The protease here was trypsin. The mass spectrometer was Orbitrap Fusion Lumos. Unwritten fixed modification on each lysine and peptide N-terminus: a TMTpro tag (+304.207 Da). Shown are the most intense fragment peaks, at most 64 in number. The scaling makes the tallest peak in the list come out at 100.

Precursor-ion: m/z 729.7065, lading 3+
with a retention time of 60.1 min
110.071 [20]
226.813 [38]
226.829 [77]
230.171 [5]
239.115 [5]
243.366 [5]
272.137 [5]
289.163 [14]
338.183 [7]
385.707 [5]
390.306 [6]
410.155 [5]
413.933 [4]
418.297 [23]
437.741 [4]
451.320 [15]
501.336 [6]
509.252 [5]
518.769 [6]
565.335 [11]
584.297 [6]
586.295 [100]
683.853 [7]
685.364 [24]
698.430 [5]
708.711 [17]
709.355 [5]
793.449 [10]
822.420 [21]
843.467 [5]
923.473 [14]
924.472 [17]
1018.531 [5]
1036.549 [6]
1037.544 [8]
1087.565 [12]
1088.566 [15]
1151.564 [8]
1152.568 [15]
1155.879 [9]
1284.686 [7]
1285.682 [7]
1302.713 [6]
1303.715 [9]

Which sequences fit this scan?
IM[Oxidation]LDNEDITHVPAENR (confidence 99%)

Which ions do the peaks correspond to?
289.163 is y2+, 586.295 is y5+, 685.364 is y6+, 822.420 is y7+, 923.473 is y8+, 418.297 is b1+, 565.335 is b2+, 793.449 is b4+, 1036.549 is b6+, 1151.564 is b7+, 272.137 is y2-NH3+, 501.336 is b2-CH4SO+, 1018.531 is b6-H2O+, 1087.565 is b7-CH4SO+, 390.306 is a1+, 239.115 is int(TH), 338.183 is int(THV), 110.071 is immonium H, 1088.566 is b7-CH4SO+ isotope

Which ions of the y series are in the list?
y2, y5, y6, y7 and y8.